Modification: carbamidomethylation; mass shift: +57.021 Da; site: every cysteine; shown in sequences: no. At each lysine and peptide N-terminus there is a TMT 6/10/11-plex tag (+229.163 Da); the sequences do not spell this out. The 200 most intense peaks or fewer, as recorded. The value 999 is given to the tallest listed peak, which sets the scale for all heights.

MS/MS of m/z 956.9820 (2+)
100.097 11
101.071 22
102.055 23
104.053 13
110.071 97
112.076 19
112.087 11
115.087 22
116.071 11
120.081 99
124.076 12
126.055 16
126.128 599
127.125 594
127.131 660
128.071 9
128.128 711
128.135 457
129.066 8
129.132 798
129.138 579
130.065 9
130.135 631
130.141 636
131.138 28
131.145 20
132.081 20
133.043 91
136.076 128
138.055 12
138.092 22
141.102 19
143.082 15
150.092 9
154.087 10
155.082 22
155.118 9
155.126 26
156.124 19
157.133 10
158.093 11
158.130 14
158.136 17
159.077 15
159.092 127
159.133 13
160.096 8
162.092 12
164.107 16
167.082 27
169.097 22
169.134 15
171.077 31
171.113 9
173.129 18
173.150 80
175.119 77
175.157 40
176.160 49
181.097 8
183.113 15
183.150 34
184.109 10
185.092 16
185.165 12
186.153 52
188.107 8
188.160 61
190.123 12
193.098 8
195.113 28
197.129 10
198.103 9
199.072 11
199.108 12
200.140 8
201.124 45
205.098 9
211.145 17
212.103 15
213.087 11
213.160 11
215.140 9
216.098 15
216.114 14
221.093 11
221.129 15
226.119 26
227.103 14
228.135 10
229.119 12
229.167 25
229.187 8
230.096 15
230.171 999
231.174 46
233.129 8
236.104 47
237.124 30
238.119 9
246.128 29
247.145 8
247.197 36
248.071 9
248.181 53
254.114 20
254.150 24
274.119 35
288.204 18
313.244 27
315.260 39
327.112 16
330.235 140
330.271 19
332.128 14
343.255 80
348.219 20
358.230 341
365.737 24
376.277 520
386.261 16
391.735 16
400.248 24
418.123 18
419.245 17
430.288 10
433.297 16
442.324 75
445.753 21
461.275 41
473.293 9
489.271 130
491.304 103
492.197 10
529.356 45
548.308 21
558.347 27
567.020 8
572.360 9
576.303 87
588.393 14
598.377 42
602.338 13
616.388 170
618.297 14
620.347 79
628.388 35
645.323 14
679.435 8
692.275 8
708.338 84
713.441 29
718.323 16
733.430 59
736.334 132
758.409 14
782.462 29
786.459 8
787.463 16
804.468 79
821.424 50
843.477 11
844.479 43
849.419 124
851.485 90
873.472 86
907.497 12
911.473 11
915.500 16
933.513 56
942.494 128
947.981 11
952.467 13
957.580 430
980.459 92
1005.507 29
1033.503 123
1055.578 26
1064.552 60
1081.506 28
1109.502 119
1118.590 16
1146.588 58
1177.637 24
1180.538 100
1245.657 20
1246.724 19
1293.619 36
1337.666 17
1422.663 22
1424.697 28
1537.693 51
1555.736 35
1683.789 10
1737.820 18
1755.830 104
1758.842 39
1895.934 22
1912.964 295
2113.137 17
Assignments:
imm Q 101.07
imm E 102.06
imm M 104.05
reporter ion 126.13
reporter ion 127.13
reporter ion 127.13
reporter ion 128.13
reporter ion 128.14
reporter ion 129.13
reporter ion 129.14
reporter ion 130.14
reporter ion 130.14
reporter ion 131.14
reporter ion 131.15
imm C(cam) 133.04
tag ion 230.17
tag ion+i 231.17
a1 330.24
internal MEA 332.13
b1 358.23
y1 376.28
a2 461.28
y2-H2O 473.29
b2 489.27
y2 491.30
internal MSCL 492.20
a3 548.31
b3 576.30
y3-H2O 602.34
y3 620.35
a4 708.34
b4-H2O 718.32
y4 733.43
b4 736.33
y5-H2O 786.46
y5 804.47
a5 821.42
b5 849.42
y6-H2O 915.50
y6 933.51
p-H2O(2+) 947.98
a6 952.47
b6 980.46
y7 1064.55
a7 1081.51
b7 1109.50
y8 1177.64
b8 1180.54
b9 1293.62
y9 1337.67
b10 1422.66
y10 1424.70
b11 1537.69
y11 1555.74
p 1912.96
Candidate sequences: {"QMSCLMEALEDK": "confident, 99%"}
Modifications: only the fixed ones | Molecular formula: C74[13C]8H139N17[15N]2O26S3 | Calculated mass: 1911.9510 Da | Precursor mass error: -0.8 ppm | Explained intensity: 69% | Protein match: Golgi apparatus protein 1 (GLG1, Q92896) | Measured neutral mass: 1911.949 Da | Residues the ladder does not order: none

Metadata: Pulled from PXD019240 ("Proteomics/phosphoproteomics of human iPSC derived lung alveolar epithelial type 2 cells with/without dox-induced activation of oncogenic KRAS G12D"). This one is from Homo sapiens. The proteins had been digested by trypsin. Note that the instrument was Q Exactive HF-X. These are deconvoluted peaks, so an ion of higher charge, the precursor included, can appear at its 1+ m/z.